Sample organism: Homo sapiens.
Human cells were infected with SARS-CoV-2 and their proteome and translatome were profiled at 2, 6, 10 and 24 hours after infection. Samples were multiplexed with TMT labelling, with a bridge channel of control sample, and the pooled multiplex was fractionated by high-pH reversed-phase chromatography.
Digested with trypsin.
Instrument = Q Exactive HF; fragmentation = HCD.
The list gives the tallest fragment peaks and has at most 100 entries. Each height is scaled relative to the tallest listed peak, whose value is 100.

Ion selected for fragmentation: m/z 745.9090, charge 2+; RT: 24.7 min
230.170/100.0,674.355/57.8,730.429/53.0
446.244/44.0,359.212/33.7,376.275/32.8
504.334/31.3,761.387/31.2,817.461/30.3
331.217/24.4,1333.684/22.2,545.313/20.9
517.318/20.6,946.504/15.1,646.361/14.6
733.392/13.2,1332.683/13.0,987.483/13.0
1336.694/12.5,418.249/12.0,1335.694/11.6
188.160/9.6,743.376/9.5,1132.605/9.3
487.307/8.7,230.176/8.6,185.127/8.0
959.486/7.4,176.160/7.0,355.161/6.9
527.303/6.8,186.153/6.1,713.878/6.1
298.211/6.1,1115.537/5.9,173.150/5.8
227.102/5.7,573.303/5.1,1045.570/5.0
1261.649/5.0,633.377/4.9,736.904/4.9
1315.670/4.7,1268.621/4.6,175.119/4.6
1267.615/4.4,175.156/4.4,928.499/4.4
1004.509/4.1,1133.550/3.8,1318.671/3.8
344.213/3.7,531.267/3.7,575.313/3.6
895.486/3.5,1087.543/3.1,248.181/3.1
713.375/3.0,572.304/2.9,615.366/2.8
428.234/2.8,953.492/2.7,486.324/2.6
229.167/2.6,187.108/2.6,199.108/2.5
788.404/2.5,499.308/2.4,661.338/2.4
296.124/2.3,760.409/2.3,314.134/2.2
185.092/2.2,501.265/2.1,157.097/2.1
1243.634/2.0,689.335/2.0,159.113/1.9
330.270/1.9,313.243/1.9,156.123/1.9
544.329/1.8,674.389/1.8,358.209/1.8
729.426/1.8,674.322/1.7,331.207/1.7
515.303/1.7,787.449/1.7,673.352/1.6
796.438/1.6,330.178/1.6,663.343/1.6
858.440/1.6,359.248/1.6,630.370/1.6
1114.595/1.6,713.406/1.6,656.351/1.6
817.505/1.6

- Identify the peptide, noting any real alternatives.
  (+229.16)-ESVESPEQK(+229.16)
P(correct): 0.99

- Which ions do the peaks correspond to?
  157.097	int(SP-28)
159.113	int(SV-28)
185.092	int(SP)
187.108	int(SV)
199.108	int(PE-28)
227.102	int(PE)
230.170	intact tag
296.124	int(ESP-18)
314.134	int(ESP)
331.217	a1
355.161	int(PEQ)
359.212	b1
359.248	y1-17
376.275	y1
418.249	a2
428.234	b2-18
446.244	b2
486.324	y2-18
487.307	y2-17
504.334	y2
517.318	a3
527.303	b3-18
545.313	b3
615.366	y3-18
633.377	y3
646.361	a4
656.351	b4-18
674.355	b4
713.406	y4-17
730.429	y4
733.392	a5
736.904	prec-18^2
743.376	b5-18
761.387	b5
817.461	y5
858.440	b6
928.499	y6-18
946.504	y6
959.486	a7
987.483	b7
1045.570	y7
1087.543	a8
1114.595	y8-18
1115.537	b8
1132.605	y8